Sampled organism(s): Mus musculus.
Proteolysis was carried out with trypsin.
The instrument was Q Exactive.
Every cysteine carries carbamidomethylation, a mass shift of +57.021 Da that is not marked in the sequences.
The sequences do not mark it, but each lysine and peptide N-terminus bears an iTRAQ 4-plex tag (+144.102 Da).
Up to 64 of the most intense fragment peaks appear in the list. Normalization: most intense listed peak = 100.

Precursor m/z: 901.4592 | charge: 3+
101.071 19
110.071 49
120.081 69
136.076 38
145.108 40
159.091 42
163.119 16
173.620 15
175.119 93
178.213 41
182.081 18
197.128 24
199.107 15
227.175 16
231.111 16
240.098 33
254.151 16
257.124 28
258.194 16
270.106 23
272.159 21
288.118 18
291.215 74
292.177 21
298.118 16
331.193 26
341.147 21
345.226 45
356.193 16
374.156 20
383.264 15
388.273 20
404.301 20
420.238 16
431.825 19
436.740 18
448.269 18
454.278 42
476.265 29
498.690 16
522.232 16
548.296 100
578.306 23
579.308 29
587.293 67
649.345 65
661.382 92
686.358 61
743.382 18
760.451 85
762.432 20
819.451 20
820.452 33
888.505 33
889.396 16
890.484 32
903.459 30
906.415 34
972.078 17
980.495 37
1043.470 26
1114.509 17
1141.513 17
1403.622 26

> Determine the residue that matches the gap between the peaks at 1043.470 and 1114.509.
The match is alanine (A): gap 71.039, residue mass 71.037.

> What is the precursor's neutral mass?
2701.356 Da, i.e. (m/z − 1.00728) × 3.

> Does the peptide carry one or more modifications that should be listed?
No, nothing to report.

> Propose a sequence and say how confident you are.
FQQLVQQVALGTMAHCQNLTDR (99%)

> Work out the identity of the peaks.
b3 at 548.296, y1 at 175.119, b4 at 661.382, b5 at 760.451, imm F at 120.081, imm H at 110.071, cleaved tag at 145.108, y7 at 906.415, b6 at 888.505, b15-17^2 at 890.484, y8 at 1043.470, y12 at 1403.622, b1 at 292.177, int. LGT at 272.159, imm Q at 101.071, y9 at 1114.509, int. VQQ at 356.193, b2 at 420.238, y8^2 at 522.232, y7-17 at 889.396, int. LGT-18 at 254.151

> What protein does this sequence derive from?
Elongation factor Ts, mitochondrial (Tsfm, Q9CZR8), residues 133 to 154.

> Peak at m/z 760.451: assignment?
m/z 760.451 = b5; the first 5 residues (FQQLV), charge 1+.